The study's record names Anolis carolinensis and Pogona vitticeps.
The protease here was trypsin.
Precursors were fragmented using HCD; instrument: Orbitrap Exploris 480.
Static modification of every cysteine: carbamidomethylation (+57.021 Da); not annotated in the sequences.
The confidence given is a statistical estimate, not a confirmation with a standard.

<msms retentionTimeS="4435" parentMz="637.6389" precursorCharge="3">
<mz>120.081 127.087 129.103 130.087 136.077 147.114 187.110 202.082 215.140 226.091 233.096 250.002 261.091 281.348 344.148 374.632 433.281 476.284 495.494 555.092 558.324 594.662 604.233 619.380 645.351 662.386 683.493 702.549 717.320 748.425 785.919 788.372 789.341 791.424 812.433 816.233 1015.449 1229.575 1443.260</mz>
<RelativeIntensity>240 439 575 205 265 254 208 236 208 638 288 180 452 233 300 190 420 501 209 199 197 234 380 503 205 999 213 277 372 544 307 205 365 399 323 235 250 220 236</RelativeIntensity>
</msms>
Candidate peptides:
1. MEIDDLASNMESVSK(carb)AK 40%
Identified fragments:
129.103  y1-H2O
130.087  y1-NH3
147.114  y1
233.096  a2
261.091  b2
344.148  internal-IDD
476.284  y4
558.324  y5-NH3
604.233  b5
645.351  y6-NH3
662.386  y6
717.320  b6
791.424  y7